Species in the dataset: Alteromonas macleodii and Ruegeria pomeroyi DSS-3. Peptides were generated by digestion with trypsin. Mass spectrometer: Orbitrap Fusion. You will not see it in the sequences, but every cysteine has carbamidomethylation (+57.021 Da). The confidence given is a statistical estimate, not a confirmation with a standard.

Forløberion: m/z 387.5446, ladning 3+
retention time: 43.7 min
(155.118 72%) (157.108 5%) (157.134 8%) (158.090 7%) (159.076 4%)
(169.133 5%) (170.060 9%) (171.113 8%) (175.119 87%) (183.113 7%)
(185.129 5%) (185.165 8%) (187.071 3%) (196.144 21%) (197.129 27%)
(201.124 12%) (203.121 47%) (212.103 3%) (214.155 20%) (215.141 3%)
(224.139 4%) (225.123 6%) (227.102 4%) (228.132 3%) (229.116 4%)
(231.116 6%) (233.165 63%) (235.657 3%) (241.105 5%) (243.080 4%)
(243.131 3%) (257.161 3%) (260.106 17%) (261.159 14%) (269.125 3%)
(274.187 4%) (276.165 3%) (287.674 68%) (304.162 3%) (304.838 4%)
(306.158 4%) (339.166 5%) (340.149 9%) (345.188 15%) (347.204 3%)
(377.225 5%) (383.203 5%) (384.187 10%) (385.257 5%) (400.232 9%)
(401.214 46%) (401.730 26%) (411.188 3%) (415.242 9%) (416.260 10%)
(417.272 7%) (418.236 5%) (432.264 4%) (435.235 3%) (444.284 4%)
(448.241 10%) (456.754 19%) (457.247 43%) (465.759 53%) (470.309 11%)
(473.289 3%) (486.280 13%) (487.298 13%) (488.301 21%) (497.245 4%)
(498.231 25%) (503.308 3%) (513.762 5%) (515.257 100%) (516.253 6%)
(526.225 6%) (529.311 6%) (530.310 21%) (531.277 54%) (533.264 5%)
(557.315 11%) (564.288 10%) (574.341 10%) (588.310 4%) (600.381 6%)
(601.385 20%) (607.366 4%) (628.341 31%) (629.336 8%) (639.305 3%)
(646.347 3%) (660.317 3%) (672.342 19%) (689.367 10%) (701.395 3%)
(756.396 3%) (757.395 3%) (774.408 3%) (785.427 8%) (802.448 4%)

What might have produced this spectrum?
VMQIDAATRR
Reliability: 99%

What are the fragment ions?
y1-H2O+: 157.108
y1-NH3+: 158.090
y1+: 175.119
a2+: 203.121
b2+: 231.116
y5++: 287.674
y6++: 345.188
internal AATR: 400.232
y7++: 401.730
y3-NH3+: 415.242
y3+: 432.264
y8-H2O++: 456.754
y8-NH3++: 457.247
y8++: 465.759
y4-NH3+: 486.280
y4+: 503.308
y9++: 531.277
y5-NH3+: 557.315
y5+: 574.341
y6-NH3+: 672.342
y6+: 689.367
y7-NH3+: 785.427
y7+: 802.448